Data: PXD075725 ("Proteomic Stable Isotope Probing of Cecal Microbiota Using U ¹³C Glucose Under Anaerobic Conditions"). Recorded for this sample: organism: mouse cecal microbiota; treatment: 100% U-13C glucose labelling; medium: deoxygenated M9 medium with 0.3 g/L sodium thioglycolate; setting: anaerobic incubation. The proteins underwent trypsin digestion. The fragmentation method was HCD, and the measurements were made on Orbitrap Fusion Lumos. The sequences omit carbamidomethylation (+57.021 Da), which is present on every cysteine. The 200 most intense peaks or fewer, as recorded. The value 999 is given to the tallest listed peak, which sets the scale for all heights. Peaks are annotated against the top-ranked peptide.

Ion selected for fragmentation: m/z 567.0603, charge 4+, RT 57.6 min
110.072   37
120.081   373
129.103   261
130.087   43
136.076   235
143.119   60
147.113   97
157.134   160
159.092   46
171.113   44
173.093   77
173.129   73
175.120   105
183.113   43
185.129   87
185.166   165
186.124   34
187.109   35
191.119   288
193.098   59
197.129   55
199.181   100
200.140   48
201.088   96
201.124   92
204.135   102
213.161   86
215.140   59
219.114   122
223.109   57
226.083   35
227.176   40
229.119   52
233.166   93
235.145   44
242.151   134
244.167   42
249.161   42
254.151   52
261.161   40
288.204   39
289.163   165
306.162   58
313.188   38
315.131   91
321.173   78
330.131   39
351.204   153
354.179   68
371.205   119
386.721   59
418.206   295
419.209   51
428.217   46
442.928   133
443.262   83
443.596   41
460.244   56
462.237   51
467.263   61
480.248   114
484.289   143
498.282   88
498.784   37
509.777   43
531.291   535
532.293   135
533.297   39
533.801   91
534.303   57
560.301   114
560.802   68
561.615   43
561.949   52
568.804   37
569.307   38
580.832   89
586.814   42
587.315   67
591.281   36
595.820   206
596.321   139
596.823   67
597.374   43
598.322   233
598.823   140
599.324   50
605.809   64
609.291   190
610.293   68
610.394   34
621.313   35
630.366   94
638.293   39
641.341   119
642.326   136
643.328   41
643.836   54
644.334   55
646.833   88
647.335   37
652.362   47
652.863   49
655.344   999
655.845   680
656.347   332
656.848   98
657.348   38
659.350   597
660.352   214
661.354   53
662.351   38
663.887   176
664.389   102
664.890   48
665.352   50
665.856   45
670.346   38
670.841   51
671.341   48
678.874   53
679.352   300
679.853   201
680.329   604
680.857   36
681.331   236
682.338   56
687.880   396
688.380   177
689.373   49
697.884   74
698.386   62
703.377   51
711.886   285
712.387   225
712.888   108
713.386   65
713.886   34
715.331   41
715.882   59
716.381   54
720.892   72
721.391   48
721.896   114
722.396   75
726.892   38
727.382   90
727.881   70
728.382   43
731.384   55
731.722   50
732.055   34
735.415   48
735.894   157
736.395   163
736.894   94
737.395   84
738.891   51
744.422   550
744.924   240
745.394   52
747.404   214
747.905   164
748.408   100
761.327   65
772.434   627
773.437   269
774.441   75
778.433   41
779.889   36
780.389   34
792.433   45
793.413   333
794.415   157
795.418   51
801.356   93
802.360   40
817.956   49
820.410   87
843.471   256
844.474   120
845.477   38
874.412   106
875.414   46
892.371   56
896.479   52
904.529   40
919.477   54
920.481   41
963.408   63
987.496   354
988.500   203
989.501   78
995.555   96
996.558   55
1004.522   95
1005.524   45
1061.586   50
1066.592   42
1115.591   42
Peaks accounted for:
ion	m/z
y1 +R	175.120
y2 +N	289.163
y3 +E	418.206
y4 +L	531.291
y5 +Q	659.350
y6 +L	772.434
y6^2	386.721
y7 +A	843.471
b4^2	235.145
b6 +DA	655.344
b8 +QL	896.479
b9 +V	995.555
b9^2	498.282
b10 +A	1066.592
b10^2	533.801
b11^2 +E	598.322
b13^2 +NI	711.886
b14^2 +A	747.404
y5-H2O	641.341
y5-NH3	642.326
y5-H2O^2	321.173
b12-NH3^2	646.833
b13-NH3^2	703.377
b14-NH3^2	738.891
a3	313.188
DAQ internal	315.131
DAQL internal	428.217
y3 iso1	419.209
b9^2 iso1	498.784
y4 iso1	532.293
y4 iso2	533.297
b10^2 iso1	534.303
b11^2 iso1	598.823
b11^2 iso2	599.324
y5-NH3 iso1	643.328
b12-NH3^2 iso1	647.335
b6 iso1	656.347
b6 iso2	657.348
y5 iso1	660.352
y5 iso2	661.354
b13^2 iso1	712.387
b13^2 iso2	712.888
b13^2 iso3	713.386
b14^2 iso1	747.905
b14^2 iso2	748.408
y6 iso1	773.437
y6 iso2	774.441
y7 iso1	844.474
y7 iso2	845.477
b9 iso1	996.558
Ranked matches: {"KPDKDAQLVAENIALQLENR": "confident, 99%"}
Elemental formula: C97H165N29O33 | Calculated mass: 2264.2125 Da | Precursor error: -0.2 ppm | Matched intensity: 35% | Precursor neutral mass: 2264.212 Da
Looks chimeric with: AGMTREDLLKGNALIAEEFGK (4+), giving y1 147.113, y2 204.135, y3 351.204, y4 480.248, y5 609.291, y6 680.329, b7 761.327, y7 793.413, b8 874.412, b9 987.496, b10 1115.591